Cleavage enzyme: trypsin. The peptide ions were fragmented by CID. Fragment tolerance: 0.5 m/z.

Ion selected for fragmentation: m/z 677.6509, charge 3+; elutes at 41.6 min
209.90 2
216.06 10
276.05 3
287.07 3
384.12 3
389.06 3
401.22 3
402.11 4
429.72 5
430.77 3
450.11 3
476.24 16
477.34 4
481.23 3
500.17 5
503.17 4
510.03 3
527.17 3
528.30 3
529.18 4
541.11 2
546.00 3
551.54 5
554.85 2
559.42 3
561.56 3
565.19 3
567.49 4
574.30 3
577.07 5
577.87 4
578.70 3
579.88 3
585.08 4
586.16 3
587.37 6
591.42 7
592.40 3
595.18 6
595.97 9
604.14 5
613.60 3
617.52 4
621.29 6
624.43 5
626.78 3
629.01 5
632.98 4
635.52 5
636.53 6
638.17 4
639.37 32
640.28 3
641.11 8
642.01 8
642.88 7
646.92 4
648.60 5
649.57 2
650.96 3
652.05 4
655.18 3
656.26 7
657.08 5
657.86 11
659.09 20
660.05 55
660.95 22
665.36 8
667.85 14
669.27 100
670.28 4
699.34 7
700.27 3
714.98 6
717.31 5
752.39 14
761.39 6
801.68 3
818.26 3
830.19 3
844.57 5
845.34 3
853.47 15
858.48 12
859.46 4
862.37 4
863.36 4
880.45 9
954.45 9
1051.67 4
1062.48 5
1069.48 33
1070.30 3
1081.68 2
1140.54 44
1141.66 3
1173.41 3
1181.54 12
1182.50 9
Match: SATITEASPADEPAADVEEK
P(correct): 90%
Mass error: -0.9 ppm
Intensity explained: 2%
Precursor neutral mass: 2029.931 Da
Stretches of unproven order: S1-K20
Assigned peaks: 858.48 [y8 or b9]